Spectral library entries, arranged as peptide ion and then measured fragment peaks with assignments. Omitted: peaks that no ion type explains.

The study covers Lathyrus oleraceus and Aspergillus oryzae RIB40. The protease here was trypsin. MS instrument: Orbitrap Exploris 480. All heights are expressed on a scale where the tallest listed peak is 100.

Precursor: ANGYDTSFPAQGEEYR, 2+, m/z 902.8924
136.08 4 imm. Y
169.06 2 b2-NH3
172.07 2 internal NG
175.12 3 y1
186.09 8 b2
217.08 2 internal DT
225.10 2 b3-H2O
243.11 12 b3
297.16 1 internal PAQ
336.12 2 internal GYD
338.18 4 y2
378.18 5 a4
406.17 2 b4
450.16 2 internal NGYD
467.22 3 y3
475.22 3 y8²⁺
503.19 3 b5-H2O
504.18 2 b5-NH3
521.20 2 b5
548.75 2 y9²⁺
596.27 2 y4
604.23 2 b6-H2O
622.25 2 b6
653.29 13 y5
691.27 3 b7-H2O
692.25 2 b7-NH3
709.29 2 b7
764.32 2 y6-NH3
781.35 6 y6
838.34 4 b8-H2O
852.38 5 y7
856.34 1 b8
932.41 3 y8-NH3
949.44 100 y8
1096.51 26 y9
1183.54 25 y10
1284.59 17 y11
1381.61 2 y12-H2O
1399.62 23 y12
1562.68 2 y13
1619.71 4 y14
Confidence in the match: confident, 99%

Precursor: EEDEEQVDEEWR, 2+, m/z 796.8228
231.10 49 a2
245.08 69 internal ED
259.09 61 b2
356.11 80 b3-H2O
361.20 44 y2
619.28 41 y4
734.32 100 y5
833.38 85 y6
961.43 75 y7
1090.49 65 y8
Confidence in the match: confident, 99%

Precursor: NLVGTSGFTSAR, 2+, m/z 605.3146
120.08 3 imm. F
175.12 5 y1
200.14 77 a2
211.11 2 b2-NH3
228.13 46 b2
309.19 3 b3-H2O
310.18 3 b3-NH3
327.20 21 b3
333.19 2 y3
404.70 2 y8-H2O²⁺
433.21 3 y9-H2O²⁺
434.23 3 y4
482.75 5 y10-H2O²⁺
581.31 4 y5
638.33 11 y6
725.36 15 y7
826.41 12 y8
865.42 7 y9-H2O
883.43 100 y9
964.49 3 b10
965.47 3 y10-NH3
982.50 60 y10
Confidence in the match: confident, 99%

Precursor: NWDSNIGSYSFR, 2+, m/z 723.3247
120.08 14 imm. F
136.08 15 imm. Y
159.09 26 imm. W
175.12 13 y1
273.13 60 a2
284.10 14 b2-NH3
301.13 27 b2
399.14 7 b3-NH3
416.16 10 b3
599.23 8 b5-H2O
659.30 17 y5
716.34 81 y6
730.31 7 b6
829.42 21 y7
943.46 21 y8
1030.50 39 y9
1128.48 8 y10-NH3
1145.52 100 y10
Confidence in the match: confident, 99%

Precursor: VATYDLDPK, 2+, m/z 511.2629
129.10 9 y1-H2O
130.09 2 y1-NH3
136.08 8 imm. Y
143.12 42 a2
145.10 2 internal AT-CO
147.11 8 y1
171.11 31 b2
173.09 4 internal AT
226.15 11 y2-H2O
227.14 2 y2-NH3
237.12 16 internal TY-CO
244.17 100 y2
247.11 2 internal TY-H2O
254.15 3 b3-H2O
265.12 5 internal TY
272.16 5 b3
279.10 3 internal YD
344.14 2 internal DLD
359.19 5 y3
362.13 1 internal TYD-H2O
380.14 7 internal TYD
451.18 3 internal ATYD
452.72 2 y8-H2O²⁺
472.28 7 y4
493.23 2 internal TYDL
502.26 1 parent-H2O²⁺
507.21 5 internal YDLD
532.25 2 b5-H2O
587.30 13 y5
750.37 14 y6
760.35 5 b7-H2O
851.42 37 y7
904.44 4 y8-H2O
922.45 21 y8
Confidence in the match: confident, 99%

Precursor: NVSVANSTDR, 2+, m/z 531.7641
175.12 12 y1
186.12 88 a2
214.12 25 b2
283.14 10 b3-H2O
592.27 15 y5
663.31 38 y6
762.38 16 y7
849.41 100 y8
Confidence in the match: confident, 99%